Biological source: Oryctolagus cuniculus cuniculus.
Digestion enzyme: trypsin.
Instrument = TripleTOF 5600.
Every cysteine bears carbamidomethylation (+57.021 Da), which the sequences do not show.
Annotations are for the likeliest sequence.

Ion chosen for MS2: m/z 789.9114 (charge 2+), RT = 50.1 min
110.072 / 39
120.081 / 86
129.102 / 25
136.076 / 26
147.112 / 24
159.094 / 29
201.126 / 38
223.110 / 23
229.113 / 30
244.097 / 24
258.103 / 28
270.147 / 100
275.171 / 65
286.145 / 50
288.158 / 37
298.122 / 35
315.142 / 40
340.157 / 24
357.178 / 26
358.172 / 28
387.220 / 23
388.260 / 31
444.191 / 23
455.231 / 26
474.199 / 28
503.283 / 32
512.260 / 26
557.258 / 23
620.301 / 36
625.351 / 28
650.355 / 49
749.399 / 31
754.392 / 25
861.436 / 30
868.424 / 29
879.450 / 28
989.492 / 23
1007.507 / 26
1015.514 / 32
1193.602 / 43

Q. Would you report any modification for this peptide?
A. No, none to report.

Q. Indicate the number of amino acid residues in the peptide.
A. The peptide is 14 residues long.

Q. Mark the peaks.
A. 147.11: y1+, 275.17: y3+, 388.26: y4+, 503.28: y5+, 650.36: y6+, 288.16: b3+, 387.22: b4+, 129.10: y1-H2O+, 201.13: y2-NH3+, 861.44: y8-NH3+, 989.49: y9-NH3+, 270.15: b3-H2O+, 357.18: internal QEV, 444.19: internal WQE, 120.08: imm. F, 159.09: imm. W

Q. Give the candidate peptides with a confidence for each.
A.
- SSIVWQEVFDIGAK [very high]

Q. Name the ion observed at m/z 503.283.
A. That's y5+ at m/z 503.283, in other words the last 5 residues (DIGAK), charge 1+.

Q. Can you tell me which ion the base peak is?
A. m/z: 270.147 | Ion: b3-H2O+ | Description: the first 3 residues (SSI), charge 1+ after loss of water